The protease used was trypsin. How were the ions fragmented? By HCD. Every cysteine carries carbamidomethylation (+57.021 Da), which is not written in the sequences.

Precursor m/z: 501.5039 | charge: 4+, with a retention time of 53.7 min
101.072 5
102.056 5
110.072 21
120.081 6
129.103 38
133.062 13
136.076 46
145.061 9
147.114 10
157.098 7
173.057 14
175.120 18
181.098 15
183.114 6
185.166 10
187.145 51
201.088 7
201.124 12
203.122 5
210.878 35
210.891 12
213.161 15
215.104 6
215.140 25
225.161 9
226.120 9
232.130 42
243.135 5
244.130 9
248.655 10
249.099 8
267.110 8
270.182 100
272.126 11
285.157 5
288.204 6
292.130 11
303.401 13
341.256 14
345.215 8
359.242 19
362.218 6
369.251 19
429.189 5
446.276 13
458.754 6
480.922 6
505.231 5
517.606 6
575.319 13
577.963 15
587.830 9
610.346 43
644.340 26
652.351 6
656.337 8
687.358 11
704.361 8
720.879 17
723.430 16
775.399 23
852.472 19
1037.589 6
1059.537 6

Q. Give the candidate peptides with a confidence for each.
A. DGVYQHEHGKELGGHAIR (confident, 99%)

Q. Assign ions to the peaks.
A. 175.120 y1 | 288.204 y2 | 359.242 y3 | 248.655 y4^2+ | 610.346 y6 | 723.430 y7 | 362.218 y7^2+ | 852.472 y8 | 1037.589 y10 | 587.830 y11^2+ | 652.351 y12^2+ | 720.879 y13^2+ | 480.922 y13^3+ | 577.963 y15^3+ | 173.057 b2 | 272.126 b3 | 145.061 a2 | 244.130 a3 | 429.189 int YQH | 101.072 immonium Q | 102.056 immonium E | 110.072 immonium H | 136.076 immonium Y